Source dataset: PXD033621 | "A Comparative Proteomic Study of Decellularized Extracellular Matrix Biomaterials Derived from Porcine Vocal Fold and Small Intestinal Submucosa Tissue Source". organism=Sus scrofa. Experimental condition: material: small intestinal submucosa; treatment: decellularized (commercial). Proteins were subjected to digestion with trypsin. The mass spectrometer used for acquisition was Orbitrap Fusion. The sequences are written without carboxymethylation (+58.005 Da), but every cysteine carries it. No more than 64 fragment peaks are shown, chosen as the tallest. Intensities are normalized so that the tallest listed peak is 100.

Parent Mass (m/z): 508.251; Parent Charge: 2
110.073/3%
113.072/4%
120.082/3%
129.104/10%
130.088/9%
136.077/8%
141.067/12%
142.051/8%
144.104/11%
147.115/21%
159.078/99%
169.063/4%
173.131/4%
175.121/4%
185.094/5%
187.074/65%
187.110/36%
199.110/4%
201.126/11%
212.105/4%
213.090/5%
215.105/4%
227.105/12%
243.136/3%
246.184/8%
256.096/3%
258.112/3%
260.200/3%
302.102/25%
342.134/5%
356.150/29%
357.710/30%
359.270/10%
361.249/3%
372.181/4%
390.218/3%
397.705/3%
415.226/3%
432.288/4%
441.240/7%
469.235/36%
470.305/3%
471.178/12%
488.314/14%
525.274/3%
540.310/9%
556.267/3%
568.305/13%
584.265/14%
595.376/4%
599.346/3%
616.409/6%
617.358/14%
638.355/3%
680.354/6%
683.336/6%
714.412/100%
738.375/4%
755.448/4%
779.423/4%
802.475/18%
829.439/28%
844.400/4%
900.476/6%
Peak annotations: 129.10 = y1-H2O, 130.09 = y1-NH3, 147.12 = y1, 159.08 = a2, 169.06 = b2-H2O, 185.09 = internal DP-CO, 187.07 = b2, 199.11 = internal PE-CO, 213.09 = internal DP, 227.11 = internal PE, 243.14 = internal EL, 246.18 = y2, 302.10 = b3, 342.13 = internal DPE, 356.15 = internal PEE, 357.71 = y6²⁺, 359.27 = y3, 372.18 = internal EEL, 415.23 = y7²⁺, 469.24 = internal PEEL, 470.31 = y4-H2O, 471.18 = internal DPEE, 488.31 = y4, 568.31 = internal PEELV, 599.35 = y5-H2O, 617.36 = y5, 714.41 = y6, 829.44 = y7, 900.48 = y8
Putative peptide: N[+0.9840]ADPEELVK, 99%
Calculated mass: 1014.4870 Da | Share of listed intensity explained: 72% | Backbone bonds with an ion: 8 of 8 | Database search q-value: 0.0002 | Order taken from the database: none